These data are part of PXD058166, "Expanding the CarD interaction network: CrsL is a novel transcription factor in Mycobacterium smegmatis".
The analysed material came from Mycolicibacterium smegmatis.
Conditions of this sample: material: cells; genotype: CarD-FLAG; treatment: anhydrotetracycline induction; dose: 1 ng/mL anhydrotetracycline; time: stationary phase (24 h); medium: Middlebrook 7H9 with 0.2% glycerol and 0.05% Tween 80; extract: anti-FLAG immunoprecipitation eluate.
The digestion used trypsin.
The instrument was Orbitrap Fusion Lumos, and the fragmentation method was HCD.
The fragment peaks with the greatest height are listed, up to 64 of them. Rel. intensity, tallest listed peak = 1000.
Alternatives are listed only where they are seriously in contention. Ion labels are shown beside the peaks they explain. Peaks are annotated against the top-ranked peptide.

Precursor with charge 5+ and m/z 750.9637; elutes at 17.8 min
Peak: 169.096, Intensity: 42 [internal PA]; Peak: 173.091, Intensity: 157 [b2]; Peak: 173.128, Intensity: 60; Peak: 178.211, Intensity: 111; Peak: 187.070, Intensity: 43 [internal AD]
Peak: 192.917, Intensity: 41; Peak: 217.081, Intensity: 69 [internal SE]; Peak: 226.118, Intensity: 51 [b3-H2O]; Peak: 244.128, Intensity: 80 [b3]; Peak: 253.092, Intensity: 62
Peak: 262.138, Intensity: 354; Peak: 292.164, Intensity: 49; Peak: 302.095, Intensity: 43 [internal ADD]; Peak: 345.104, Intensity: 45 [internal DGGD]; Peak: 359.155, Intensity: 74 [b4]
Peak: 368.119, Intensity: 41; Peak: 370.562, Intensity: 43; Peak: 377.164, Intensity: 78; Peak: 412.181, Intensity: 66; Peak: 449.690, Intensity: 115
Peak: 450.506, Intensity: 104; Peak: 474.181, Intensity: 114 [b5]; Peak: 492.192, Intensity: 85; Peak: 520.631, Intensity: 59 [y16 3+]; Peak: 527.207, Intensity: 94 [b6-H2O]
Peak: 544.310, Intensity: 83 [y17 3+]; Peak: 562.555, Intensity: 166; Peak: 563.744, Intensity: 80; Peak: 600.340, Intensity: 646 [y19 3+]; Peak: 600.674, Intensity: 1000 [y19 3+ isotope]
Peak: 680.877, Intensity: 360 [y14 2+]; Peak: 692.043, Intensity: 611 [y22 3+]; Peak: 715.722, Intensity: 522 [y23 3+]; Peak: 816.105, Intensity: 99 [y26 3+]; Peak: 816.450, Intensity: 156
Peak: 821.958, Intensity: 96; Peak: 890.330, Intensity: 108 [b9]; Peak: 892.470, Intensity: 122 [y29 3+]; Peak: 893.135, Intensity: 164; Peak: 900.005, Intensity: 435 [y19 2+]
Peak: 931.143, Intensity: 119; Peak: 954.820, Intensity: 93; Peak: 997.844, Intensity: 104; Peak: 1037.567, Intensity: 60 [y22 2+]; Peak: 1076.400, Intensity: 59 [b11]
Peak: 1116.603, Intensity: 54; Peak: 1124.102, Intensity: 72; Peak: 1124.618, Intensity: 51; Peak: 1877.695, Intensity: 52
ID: TAADDASEEADGGDTVTASSTPAAAKPAPGARPARPSGAR
ID confidence: 90%
Next best: none in contention
PTMs: none | Formula: C152H248N50O61 | Monoisotopic mass: 3749.7841 Da | Precursor error: -0.5 ppm | Bond coverage: 13 of 39 | Observed mass: 3749.782 Da